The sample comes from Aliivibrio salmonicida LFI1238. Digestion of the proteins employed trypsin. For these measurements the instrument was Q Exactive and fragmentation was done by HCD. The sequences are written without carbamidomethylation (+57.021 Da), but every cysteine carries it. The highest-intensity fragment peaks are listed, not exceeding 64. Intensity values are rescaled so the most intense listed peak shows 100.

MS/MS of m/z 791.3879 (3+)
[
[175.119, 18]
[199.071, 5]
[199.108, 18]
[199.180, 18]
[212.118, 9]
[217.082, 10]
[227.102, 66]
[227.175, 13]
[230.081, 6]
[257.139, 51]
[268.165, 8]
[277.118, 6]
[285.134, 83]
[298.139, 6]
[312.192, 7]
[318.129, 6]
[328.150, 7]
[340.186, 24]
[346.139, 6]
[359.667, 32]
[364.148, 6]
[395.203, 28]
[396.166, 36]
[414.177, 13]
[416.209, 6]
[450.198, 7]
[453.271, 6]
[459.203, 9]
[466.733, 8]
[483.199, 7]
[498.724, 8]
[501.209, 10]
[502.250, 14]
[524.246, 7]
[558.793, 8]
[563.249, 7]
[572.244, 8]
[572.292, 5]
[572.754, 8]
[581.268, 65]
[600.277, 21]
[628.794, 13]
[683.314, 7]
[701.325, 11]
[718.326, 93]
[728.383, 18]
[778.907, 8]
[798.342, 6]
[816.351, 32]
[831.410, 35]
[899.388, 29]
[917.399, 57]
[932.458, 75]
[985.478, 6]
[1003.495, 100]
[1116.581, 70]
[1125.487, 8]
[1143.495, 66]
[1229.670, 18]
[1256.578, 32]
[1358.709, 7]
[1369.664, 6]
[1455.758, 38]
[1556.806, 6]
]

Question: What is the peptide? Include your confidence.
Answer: HFESVTDTPEIIATIHGEGYR, 0.99

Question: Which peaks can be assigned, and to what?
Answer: {"y1": 175.119, "y3": 395.203, "y4": 524.246, "y5": 581.268, "y6": 718.326, "y6(2+)": 359.667, "y7": 831.410, "y7(2+)": 416.209, "y8": 932.458, "y8(2+)": 466.733, "y9": 1003.495, "y9(2+)": 502.250, "y10": 1116.581, "y10(2+)": 558.793, "y11": 1229.670, "y12": 1358.709, "y13": 1455.758, "y13(2+)": 728.383, "y14": 1556.806, "y14(2+)": 778.907, "b2": 285.134, "b3": 414.177, "b4": 501.209, "b5": 600.277, "b6": 701.325, "b7": 816.351, "b8": 917.399, "b8(2+)": 459.203, "b10": 1143.495, "b11": 1256.578, "b11(2+)": 628.794, "b12": 1369.664, "y9-H2O": 985.478, "b3-H2O": 396.166, "b4-H2O": 483.199, "b6-H2O": 683.314, "b7-H2O": 798.342, "b8-H2O": 899.388, "b8-H2O(2+)": 450.198, "b9-H2O(2+)": 498.724, "b10-H2O": 1125.487, "a2": 257.139, "int ES-H2O": 199.071, "int TP": 199.108, "int II-CO": 199.180, "int ES": 217.082, "int PE": 227.102, "int II": 227.175, "int FE": 277.118, "int TDT": 318.129, "int TPE": 328.150, "int PEI": 340.186, "int FES-H2O": 346.139, "int FES": 364.148, "int PEII": 453.271}

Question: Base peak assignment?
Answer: The peak at m/z 1003.495 belongs to y9, i.e. the last 9 residues (ATIHGEGYR), charge 1+.